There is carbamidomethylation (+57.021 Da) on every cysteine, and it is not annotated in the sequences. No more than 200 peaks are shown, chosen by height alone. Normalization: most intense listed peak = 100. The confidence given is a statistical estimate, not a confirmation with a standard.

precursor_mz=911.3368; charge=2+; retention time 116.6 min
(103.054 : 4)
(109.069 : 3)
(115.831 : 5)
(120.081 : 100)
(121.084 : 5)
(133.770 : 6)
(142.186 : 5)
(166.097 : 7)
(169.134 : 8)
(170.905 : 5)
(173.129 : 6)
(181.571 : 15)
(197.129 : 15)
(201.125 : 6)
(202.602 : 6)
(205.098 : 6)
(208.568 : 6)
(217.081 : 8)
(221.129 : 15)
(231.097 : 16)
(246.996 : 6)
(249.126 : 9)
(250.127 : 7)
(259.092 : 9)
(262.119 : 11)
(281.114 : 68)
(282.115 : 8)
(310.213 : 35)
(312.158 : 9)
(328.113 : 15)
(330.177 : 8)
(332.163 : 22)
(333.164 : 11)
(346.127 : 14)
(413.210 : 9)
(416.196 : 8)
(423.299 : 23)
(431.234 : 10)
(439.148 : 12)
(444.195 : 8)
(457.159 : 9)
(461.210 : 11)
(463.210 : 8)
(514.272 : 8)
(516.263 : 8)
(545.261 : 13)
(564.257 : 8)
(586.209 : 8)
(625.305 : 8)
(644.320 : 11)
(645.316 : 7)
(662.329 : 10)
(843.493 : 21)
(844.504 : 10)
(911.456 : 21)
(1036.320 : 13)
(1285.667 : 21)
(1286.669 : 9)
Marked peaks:
m/z 281.114: y2
m/z 259.092: b2
m/z 346.127: b3
m/z 1036.320: b9
m/z 328.113: b3-18
m/z 457.159: b4-18
m/z 586.209: b5-18
m/z 231.097: a2
m/z 262.119: int GFG
m/z 120.081: F immonium
m/z 121.084: F immonium+i
m/z 282.115: y2+i
ID: EESEESDDDMGFGLFD - 0.90
Formula: C75H104N16O35S
Calculated mass: 1820.6571 Da
Mass error: +1.1 ppm
Intensity explained: 37%
Bonds covered: 4 of 15
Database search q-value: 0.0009
Observed mass: 1820.659 Da

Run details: The sample derives from Homo sapiens. The study sought interaction partners and phosphorylation sites of CRTC2 after DNA damage. Experimental condition: strain: HCCLM3; material: cells; treatment: ionizing irradiation; extract: CRTC2 pull-down, tryptic digest. Protease: trypsin. Instrument and fragmentation method: Orbitrap Eclipse, HCD.